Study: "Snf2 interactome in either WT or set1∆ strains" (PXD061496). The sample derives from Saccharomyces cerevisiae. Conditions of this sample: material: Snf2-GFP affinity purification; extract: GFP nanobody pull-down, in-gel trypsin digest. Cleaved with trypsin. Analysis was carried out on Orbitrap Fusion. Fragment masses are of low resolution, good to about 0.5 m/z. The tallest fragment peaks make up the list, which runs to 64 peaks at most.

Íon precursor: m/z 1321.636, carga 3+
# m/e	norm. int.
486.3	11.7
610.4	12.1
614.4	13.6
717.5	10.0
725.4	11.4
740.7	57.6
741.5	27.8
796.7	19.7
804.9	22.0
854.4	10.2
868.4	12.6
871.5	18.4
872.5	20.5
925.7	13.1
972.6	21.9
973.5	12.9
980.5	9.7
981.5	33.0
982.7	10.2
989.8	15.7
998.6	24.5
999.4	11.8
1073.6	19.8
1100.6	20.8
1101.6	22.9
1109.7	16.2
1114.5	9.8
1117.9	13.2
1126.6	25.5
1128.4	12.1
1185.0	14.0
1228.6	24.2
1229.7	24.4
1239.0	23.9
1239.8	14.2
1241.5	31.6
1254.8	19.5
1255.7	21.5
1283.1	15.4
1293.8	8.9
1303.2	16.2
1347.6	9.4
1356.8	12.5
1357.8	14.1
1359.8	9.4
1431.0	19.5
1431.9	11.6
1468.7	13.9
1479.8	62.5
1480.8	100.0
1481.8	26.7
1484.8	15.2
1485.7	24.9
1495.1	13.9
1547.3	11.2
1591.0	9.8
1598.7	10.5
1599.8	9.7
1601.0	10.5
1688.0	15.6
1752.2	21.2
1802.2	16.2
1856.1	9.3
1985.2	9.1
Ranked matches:
  FQALQQQQQQQQNQQQQNQQPQQQQQQQQNPK with an M+3 precursor (prob. 0.40)
  FQALQQQQQQQQNQQQQN[Deamidated]QQPQQQQQQQQNPK with an M+2 precursor (prob. 0.10)
  FQALQQQQQQQQN[Deamidated]QQQQNQQPQQQQQQQQNPK with an M+2 precursor (prob. 0.10)
Precursor neutral mass: 3961.886 Da (M+3 peak)
Explained peaks for the leading candidate:
mz,ion
486.3,y4
614.4,y5
725.4,y6-17
740.7,y12^2
925.7,y15^2
972.6,b8
973.5,b8 M+1
980.5,y8-18
981.5,y8-17
989.8,y16^2
998.6,y8
999.4,y8 M+1
1100.6,b9
1117.9,y18^2
1126.6,y9
1228.6,b10
1239.0,y20^2
1241.5,b20^2
1356.8,b11
1431.0,y23^2
1479.8,y12
1484.8,b12
1495.1,y24^2
1598.7,b13
1599.8,b13 M+1
1601.0,b26-18^2
1802.2,b29^2